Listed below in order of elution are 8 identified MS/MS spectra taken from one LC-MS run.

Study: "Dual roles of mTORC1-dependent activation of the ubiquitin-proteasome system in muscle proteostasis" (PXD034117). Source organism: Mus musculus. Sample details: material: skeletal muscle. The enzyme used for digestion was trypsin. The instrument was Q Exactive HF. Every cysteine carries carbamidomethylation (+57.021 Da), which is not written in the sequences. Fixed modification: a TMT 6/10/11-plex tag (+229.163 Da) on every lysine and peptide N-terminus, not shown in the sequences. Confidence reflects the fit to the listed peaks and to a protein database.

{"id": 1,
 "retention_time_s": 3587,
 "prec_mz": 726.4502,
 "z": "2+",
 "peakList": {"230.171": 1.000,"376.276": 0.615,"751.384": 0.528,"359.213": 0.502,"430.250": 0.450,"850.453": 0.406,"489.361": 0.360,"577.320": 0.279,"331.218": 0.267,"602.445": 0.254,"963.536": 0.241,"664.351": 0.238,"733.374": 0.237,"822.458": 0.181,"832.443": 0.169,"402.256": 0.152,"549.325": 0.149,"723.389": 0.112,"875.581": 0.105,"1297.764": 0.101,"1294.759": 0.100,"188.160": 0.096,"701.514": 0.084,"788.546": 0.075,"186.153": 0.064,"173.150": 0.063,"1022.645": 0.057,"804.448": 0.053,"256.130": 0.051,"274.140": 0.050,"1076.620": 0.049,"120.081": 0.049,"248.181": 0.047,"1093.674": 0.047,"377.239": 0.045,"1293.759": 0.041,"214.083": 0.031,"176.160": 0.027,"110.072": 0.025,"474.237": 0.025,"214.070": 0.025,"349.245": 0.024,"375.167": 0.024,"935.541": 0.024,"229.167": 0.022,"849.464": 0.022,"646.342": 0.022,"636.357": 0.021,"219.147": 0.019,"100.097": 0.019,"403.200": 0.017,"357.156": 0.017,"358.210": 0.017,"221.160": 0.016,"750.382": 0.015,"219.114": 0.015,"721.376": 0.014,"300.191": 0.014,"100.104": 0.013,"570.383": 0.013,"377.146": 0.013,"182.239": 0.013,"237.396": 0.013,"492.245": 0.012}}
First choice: EAFSSVIIK
Assignment confidence: 0.99
Intensity explained: 87%
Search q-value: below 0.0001
Neutral mass: 1450.886 Da
Residues the ladder does not order: none
Interpreted peaks: 376.276 (y1); 489.361 (y2); 602.445 (y3); 701.514 (y4); 788.546 (y5); 875.581 (y6); 1022.645 (y7); 1093.674 (y8); 359.213 (b1); 430.250 (b2); 577.320 (b3); 664.351 (b4); 751.384 (b5); 850.453 (b6); 963.536 (b7); 1076.620 (b8); 646.342 (b4-H2O); 733.374 (b5-H2O); 832.443 (b6-H2O); 331.218 (a1); 402.256 (a2); 549.325 (a3); 636.357 (a4); 723.389 (a5); 822.458 (a6); 935.541 (a7); 219.114 (AF internal); 256.130 (SSV-H2O internal); 274.140 (SSV internal); 300.191 (SVI internal); 120.081 (imm(F)); 230.171 (cleaved tag)

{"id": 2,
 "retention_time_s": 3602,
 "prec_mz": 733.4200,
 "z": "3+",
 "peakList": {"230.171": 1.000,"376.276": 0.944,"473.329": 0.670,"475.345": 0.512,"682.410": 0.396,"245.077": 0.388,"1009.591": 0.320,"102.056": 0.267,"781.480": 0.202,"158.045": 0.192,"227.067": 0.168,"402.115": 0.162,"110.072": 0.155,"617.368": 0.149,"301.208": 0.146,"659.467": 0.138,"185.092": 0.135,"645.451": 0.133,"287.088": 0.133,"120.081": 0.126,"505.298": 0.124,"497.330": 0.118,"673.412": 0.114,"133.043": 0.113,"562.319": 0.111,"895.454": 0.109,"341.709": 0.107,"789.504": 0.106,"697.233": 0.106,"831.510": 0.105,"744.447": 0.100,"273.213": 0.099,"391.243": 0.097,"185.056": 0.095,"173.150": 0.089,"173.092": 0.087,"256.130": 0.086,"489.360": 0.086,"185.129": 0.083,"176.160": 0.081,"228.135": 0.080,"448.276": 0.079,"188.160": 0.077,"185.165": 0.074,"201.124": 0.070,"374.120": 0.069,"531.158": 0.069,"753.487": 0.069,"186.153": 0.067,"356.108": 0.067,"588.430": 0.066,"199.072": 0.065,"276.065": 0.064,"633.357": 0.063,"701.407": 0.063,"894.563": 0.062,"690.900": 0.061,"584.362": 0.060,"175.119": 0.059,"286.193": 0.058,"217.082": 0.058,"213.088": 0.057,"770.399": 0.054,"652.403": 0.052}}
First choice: AFNAFDKDGDGIIK
Assignment confidence: 0.99
Intensity explained: 32%
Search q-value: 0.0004
Neutral mass: 2197.238 Da
Residues the ladder does not order: F5-D6, K7-D8, G9-D10, G11-I12
Interpreted peaks: 376.276 (y1); 489.360 (y2); 659.467 (y4); 831.510 (y6); 652.403 (y8++); 301.208 (b1); 448.276 (b2); 562.319 (b3); 633.357 (b4); 895.454 (b6); 770.399 (b10++); 701.407 (y9-NH3++); 273.213 (a1); 120.081 (imm(F)); 230.171 (cleaved tag)

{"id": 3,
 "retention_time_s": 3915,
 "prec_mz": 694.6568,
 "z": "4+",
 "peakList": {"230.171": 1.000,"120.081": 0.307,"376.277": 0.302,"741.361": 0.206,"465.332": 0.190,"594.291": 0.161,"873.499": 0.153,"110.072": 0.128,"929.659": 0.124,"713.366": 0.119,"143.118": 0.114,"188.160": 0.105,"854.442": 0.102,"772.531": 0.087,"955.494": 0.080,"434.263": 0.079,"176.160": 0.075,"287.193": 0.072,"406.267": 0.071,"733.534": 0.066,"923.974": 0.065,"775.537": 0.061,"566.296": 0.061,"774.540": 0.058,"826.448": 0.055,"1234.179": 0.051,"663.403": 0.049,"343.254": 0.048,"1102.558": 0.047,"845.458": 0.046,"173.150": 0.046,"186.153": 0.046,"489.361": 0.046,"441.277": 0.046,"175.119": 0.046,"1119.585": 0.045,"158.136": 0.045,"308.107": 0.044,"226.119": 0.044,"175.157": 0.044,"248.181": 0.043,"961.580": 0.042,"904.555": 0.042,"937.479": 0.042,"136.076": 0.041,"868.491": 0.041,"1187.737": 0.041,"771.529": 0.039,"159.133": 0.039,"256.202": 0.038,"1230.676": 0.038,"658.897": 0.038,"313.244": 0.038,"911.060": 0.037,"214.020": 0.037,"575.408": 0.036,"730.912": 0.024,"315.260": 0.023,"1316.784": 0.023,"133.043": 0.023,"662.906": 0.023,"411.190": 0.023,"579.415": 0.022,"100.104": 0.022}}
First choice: GFCFITFKEEEPVKK
Assignment confidence: 0.99
Intensity explained: 64%
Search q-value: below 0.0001
Neutral mass: 2774.598 Da
Residues the ladder does not order: P12-V13
Interpreted peaks: 376.277 (y1); 733.534 (y2); 929.659 (y4); 465.332 (y4++); 1187.737 (y6); 1316.784 (y7); 658.897 (y7++); 911.060 (y9++); 961.580 (y10++); 287.193 (b1); 434.263 (b2); 594.291 (b3); 741.361 (b4); 854.442 (b5); 955.494 (b6); 1102.558 (b7); 923.974 (b11++); 937.479 (b6-H2O); 406.267 (a2); 566.296 (a3); 713.366 (a4); 826.448 (a5); 308.107 (FC internal); 120.081 (imm(F)); 133.043 (imm(C(cam))); 230.171 (cleaved tag)

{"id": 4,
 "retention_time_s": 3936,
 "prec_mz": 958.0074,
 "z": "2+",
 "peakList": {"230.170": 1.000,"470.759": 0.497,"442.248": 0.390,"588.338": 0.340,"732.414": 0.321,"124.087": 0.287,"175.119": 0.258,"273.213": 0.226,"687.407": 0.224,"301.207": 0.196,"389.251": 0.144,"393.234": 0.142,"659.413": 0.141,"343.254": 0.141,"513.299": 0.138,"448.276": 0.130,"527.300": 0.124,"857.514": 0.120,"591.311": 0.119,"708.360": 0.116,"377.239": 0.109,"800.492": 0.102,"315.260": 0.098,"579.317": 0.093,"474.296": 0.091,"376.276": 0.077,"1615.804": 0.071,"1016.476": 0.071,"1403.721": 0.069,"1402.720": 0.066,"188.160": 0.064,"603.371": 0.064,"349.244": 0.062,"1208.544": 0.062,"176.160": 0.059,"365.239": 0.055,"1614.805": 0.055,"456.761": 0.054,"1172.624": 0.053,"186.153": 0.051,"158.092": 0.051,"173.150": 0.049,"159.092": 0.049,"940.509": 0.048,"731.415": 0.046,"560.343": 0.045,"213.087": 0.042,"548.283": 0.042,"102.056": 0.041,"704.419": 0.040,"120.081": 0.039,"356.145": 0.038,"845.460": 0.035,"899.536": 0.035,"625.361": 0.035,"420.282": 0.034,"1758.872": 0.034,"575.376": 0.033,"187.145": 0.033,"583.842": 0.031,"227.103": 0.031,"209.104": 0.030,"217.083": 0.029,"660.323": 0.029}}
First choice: APDTEGSELLQQLER
Assignment confidence: 0.90
Intensity explained: 31%
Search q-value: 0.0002
Neutral mass: 1914.000 Da
Residues the ladder does not order: P2-D3, T4-E5, G6-E8, L9-E14
Interpreted peaks: 175.119 (y1); 899.536 (y7); 1172.624 (y10); 1402.720 (y12); 1614.805 (y14); 301.207 (b1); 1016.476 (b8); 158.092 (y1-NH3); 527.300 (y4-H2O); 273.213 (a1); 102.056 (imm(E)); 230.170 (cleaved tag); 1403.721 (y12 iso1); 1615.804 (y14 iso1)

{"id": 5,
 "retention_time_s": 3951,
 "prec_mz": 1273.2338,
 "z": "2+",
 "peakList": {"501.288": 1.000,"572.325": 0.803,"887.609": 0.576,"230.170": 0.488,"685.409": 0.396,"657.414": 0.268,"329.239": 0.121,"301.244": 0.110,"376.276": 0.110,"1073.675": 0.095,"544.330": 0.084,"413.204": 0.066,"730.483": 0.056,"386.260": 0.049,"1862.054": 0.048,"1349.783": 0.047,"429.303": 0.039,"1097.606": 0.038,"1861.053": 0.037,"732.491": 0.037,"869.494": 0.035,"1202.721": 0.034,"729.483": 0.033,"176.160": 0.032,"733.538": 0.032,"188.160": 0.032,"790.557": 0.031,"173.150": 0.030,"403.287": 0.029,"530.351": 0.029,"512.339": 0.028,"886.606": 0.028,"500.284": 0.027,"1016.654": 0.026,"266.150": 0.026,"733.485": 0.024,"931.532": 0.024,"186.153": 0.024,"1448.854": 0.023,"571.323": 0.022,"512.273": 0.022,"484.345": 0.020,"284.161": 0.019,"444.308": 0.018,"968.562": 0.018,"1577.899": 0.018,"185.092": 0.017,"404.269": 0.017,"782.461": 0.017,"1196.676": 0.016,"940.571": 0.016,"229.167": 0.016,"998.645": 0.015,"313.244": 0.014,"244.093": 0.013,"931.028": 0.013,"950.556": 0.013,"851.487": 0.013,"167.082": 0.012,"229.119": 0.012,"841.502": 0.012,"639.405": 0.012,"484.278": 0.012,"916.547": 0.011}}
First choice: VGDAIPSVEVFEGEPGKK
Assignment confidence: 0.99
Intensity explained: 90%
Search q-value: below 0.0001
Neutral mass: 2544.453 Da
Residues the ladder does not order: none
Interpreted peaks: 376.276 (y1); 733.538 (y2); 790.557 (y3); 887.609 (y4); 1016.654 (y5); 1073.675 (y6); 1202.721 (y7); 1349.783 (y8); 1448.854 (y9); 1577.899 (y10); 1861.053 (y13); 931.028 (y13++); 329.239 (b1); 386.260 (b2); 501.288 (b3); 572.325 (b4); 685.409 (b5); 782.461 (b6); 869.494 (b7); 968.562 (b8); 1097.606 (b9); 1196.676 (b10); 998.645 (y5-H2O); 851.487 (b7-H2O); 950.556 (b8-H2O); 301.244 (a1); 544.330 (a4); 657.414 (a5); 841.502 (a7); 940.571 (a8); 167.082 (PS-H2O internal); 185.092 (PS internal); 229.119 (VE internal); 244.093 (GDA internal); 266.150 (PSV-H2O internal); 284.161 (PSV internal); 413.204 (PSVE internal); 512.273 (PSVEV internal); 512.339 (PGK internal); 230.170 (cleaved tag); 931.532 (y13++ iso1); 1862.054 (y13 iso1)

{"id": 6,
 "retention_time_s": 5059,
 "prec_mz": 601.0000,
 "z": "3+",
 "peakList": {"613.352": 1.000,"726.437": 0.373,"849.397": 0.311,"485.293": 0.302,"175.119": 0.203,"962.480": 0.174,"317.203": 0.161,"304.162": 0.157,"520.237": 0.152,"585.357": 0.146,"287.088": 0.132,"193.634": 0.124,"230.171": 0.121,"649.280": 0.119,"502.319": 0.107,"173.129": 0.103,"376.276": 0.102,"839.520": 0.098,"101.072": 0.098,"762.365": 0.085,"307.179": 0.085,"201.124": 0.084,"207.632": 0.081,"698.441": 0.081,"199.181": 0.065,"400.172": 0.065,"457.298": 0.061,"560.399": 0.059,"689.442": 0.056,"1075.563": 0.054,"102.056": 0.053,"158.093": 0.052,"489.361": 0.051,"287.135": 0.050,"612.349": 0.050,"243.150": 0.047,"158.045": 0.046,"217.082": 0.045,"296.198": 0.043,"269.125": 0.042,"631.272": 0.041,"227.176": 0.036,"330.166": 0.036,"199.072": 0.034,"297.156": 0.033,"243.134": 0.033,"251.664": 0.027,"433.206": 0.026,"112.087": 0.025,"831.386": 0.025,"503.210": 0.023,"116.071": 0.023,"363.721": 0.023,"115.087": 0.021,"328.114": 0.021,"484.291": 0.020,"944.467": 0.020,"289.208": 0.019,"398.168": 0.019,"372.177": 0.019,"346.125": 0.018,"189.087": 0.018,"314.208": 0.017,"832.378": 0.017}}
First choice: SPAQILISLESEER
Assignment confidence: 0.90
Intensity explained: 79%
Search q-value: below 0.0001
Neutral mass: 1799.978 Da
Residues the ladder does not order: P2-A3
Interpreted peaks: 175.119 (y1); 304.162 (y2); 433.206 (y3); 520.237 (y4); 649.280 (y5); 762.365 (y6); 849.397 (y7); 962.480 (y8); 1075.563 (y9); 317.203 (b1); 485.293 (b3); 613.352 (b4); 726.437 (b5); 839.520 (b6); 158.093 (y1-NH3); 287.135 (y2-NH3); 503.210 (y4-NH3); 631.272 (y5-H2O); 831.386 (y7-H2O); 944.467 (y8-H2O); 289.208 (a1); 457.298 (a3); 585.357 (a4); 698.441 (a5); 173.129 (IS-CO internal); 189.087 (ES-CO internal); 199.072 (ES-H2O internal); 199.181 (IL-CO internal); 201.124 (IS internal); 217.082 (ES internal); 227.176 (IL internal); 243.134 (LE internal); 296.198 (LIS-H2O internal); 297.156 (PAQ internal); 314.208 (LIS internal); 328.114 (ESE-H2O internal); 330.166 (SLE internal); 346.125 (ESE internal); 101.072 (imm(Q)); 102.056 (imm(E)); 112.087 (imm(R-NH3)); 230.171 (cleaved tag)

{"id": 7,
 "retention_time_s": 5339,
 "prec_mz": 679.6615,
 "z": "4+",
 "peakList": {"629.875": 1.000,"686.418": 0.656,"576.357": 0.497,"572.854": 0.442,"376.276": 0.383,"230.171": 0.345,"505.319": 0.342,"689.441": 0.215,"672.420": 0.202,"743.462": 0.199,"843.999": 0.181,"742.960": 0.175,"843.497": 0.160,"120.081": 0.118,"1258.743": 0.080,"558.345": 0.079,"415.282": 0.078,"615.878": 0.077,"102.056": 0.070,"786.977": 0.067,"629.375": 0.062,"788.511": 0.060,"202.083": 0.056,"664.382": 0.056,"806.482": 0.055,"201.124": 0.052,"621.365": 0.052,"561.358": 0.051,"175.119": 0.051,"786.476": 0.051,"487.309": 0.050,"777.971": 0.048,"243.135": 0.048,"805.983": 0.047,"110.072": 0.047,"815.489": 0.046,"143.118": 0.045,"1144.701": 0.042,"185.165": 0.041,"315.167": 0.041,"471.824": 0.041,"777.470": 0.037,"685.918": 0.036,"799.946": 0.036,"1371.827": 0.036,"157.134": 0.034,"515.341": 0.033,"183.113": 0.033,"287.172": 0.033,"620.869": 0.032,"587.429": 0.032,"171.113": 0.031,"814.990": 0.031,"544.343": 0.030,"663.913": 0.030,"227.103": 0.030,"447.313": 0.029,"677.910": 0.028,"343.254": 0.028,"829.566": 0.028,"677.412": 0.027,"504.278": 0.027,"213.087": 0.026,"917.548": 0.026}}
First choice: KLELSDNIISGGLEVLAEK
Assignment confidence: 0.99
Intensity explained: 88%
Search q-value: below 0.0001
Neutral mass: 2714.617 Da
Residues the ladder does not order: L2-E3
Interpreted peaks: 376.276 (y1); 505.319 (y2); 576.357 (y3); 689.441 (y4); 788.511 (y5); 917.548 (y6); 587.429 (b1); 415.282 (b3++); 471.824 (b4++); 515.341 (b5++); 1144.701 (b6); 572.854 (b6++); 1258.743 (b7); 629.875 (b7++); 1371.827 (b8); 686.418 (b8++); 742.960 (b9++); 786.476 (b10++); 814.990 (b11++); 843.497 (b12++); 487.309 (y2-H2O); 558.345 (y3-H2O); 672.420 (y4-NH3); 620.869 (b7-H2O++); 621.365 (b7-NH3++); 677.412 (b8-H2O++); 677.910 (b8-NH3++); 777.470 (b10-H2O++); 805.983 (b11-H2O++); 143.118 (GL-CO internal); 171.113 (GL internal); 183.113 (LS-H2O internal); 201.124 (LS internal); 202.083 (SGG internal); 243.135 (LE internal); 315.167 (ISGG internal); 102.056 (imm(E)); 230.171 (cleaved tag); 743.462 (b9++ iso1); 777.971 (b10-H2O++ iso1); 786.977 (b10++ iso1); 806.482 (b11-H2O++ iso1); 815.489 (b11++ iso1); 843.999 (b12++ iso1)

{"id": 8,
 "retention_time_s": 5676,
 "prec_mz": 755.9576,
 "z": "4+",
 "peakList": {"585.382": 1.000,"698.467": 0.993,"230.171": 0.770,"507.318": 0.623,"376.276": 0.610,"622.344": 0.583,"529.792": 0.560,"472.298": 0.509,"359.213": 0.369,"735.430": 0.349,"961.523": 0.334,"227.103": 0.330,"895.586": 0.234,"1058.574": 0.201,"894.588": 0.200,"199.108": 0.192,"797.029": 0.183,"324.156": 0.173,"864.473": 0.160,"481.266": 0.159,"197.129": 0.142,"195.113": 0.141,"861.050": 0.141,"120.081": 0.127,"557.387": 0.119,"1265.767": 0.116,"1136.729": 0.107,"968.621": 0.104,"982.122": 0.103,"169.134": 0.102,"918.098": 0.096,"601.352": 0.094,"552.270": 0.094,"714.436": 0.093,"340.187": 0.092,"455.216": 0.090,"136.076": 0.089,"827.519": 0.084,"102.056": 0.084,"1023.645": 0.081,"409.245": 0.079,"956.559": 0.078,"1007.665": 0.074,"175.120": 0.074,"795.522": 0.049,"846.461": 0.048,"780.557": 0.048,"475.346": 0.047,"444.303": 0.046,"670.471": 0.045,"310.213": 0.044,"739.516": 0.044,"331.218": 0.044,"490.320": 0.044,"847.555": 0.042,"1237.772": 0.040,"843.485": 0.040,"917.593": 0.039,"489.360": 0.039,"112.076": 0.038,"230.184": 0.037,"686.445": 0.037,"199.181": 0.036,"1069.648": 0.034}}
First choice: ELLLPVLIKDQLEPPEIDMK
Assignment confidence: 0.99
Intensity explained: 88%
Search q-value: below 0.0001
Neutral mass: 3019.801 Da
Residues the ladder does not order: I8-K9
Interpreted peaks: 376.276 (y1); 507.318 (y2); 622.344 (y3); 735.430 (y4); 864.473 (y5); 961.523 (y6); 481.266 (y6++); 1058.574 (y7); 529.792 (y7++); 359.213 (b1); 472.298 (b2); 585.382 (b3); 698.467 (b4); 795.522 (b5); 894.588 (b6); 1007.665 (b7); 739.516 (b9++); 797.029 (b10++); 861.050 (b11++); 917.593 (b12++); 982.122 (b13++); 846.461 (y5-H2O); 331.218 (a1); 444.303 (a2); 557.387 (a3); 670.471 (a4); 169.134 (PV-CO internal); 195.113 (PP internal); 197.129 (PV internal); 199.108 (EP-CO internal); 227.103 (EP internal); 310.213 (LPV internal); 324.156 (EPP internal); 340.187 (LEP internal); 455.216 (PEID internal); 552.270 (PPEID internal); 601.352 (KDQ internal); 714.436 (IKDQ internal); 780.557 (PVLIK internal); 895.586 (PVLIKD internal); 102.056 (imm(E)); 230.171 (cleaved tag)